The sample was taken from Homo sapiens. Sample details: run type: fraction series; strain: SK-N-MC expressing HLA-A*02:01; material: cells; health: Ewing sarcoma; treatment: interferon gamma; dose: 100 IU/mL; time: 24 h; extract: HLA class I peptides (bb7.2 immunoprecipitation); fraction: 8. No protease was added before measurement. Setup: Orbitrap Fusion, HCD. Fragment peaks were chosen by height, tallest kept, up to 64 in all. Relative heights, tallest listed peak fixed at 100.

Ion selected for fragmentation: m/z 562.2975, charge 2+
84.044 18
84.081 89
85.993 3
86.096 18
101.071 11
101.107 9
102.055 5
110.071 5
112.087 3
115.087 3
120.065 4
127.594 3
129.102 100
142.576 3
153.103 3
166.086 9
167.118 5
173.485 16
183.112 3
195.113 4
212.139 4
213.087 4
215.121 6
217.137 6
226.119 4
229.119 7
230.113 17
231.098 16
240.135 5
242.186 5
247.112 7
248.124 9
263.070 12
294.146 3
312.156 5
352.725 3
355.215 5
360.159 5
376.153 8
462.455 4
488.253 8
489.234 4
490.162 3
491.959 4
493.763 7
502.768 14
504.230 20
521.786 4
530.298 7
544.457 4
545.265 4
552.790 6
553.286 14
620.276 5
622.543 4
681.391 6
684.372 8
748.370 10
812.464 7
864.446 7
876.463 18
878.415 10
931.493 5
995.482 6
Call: KMLDM[+15.9949]LKQT
Certainty: 99%
Chemical formula: C47H86N12O15S2 | Calculated monoisotopic mass: 1122.5777 Da | Precursor error: +2.4 ppm | Backbone bonds with an ion: 6 of 8 | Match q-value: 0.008 | From protein: 26S proteasome non-ATPase regulatory subunit 14 (PSMD14, O00487) | Order not shown by the fragments: L3-D4, M5-L6
Fragment ions:
84.044 18 immonium Q-17
84.081 89 immonium K-17
85.993 3 unassigned
86.096 18 immonium L/I
101.071 11 immonium Q
101.107 9 a1
102.055 5 y1-18
110.071 5 unassigned
112.087 3 unassigned
115.087 3 unassigned
120.065 4 y1
127.594 3 unassigned
129.102 100 unassigned
142.576 3 unassigned
153.103 3 unassigned
166.086 9 unassigned
167.118 5 unassigned
173.485 16 unassigned
183.112 3 unassigned
195.113 4 unassigned
212.139 4 unassigned
213.087 4 unassigned
215.121 6 unassigned
217.137 6 unassigned
226.119 4 unassigned
229.119 7 unassigned
230.113 17 y2-18
231.098 16 y2-17
240.135 5 unassigned
242.186 5 unassigned
247.112 7 unassigned
248.124 9 y2
263.070 12 unassigned
294.146 3 unassigned
312.156 5 unassigned
352.725 3 unassigned
355.215 5 b3-18
360.159 5 internal MLD
376.153 8 internal LDM[+15.9949]
462.455 4 unassigned
488.253 8 b4
489.234 4 y8-18^2+
490.162 3 unassigned
491.959 4 unassigned
493.763 7 b8-18^2+
502.768 14 b8^2+
504.230 20 unassigned
521.786 4 unassigned
530.298 7 parent-64^2+
544.457 4 unassigned
545.265 4 unassigned
552.790 6 unassigned
553.286 14 parent-18^2+
620.276 5 unassigned
622.543 4 unassigned
681.391 6 unassigned
684.372 8 b6-64
748.370 10 b6
812.464 7 b7-64
864.446 7 y7
876.463 18 b7
878.415 10 unassigned
931.493 5 y8-64
995.482 6 y8